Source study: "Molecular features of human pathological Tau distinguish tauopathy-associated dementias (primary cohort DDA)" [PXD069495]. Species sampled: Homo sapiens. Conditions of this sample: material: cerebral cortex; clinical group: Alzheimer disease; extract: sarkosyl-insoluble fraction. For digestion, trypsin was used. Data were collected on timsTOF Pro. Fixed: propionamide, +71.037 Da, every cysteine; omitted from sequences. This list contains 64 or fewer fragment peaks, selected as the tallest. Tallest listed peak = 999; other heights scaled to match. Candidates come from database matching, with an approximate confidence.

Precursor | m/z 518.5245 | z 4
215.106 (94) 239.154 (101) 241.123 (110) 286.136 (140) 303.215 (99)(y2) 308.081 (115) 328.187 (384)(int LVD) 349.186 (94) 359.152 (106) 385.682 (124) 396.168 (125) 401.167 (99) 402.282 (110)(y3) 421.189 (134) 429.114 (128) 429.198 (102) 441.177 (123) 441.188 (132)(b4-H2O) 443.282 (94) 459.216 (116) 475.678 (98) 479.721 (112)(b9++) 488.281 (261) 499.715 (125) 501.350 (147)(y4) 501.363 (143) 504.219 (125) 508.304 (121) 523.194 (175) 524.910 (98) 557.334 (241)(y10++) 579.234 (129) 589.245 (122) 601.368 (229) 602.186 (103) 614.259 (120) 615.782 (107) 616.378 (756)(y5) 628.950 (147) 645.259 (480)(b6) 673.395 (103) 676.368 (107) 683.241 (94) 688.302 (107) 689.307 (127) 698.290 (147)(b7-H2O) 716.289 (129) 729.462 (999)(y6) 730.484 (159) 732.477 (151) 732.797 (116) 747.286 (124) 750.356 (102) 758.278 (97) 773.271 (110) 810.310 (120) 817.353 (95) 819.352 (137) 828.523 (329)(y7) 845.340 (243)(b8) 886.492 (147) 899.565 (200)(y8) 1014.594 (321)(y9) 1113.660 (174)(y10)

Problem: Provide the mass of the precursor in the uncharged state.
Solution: 2070.069 Da, i.e. (m/z − 1.00728) × 4.

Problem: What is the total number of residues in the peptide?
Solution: It has 19 residues.

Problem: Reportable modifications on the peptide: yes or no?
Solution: Nope.

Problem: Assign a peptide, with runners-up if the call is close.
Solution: GHYTEGAELVDAVLDVVRK [secure]

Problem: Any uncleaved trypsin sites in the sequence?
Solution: Missed cleavage count: 1; located after R18.

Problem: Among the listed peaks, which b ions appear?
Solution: b6, b8 and b9.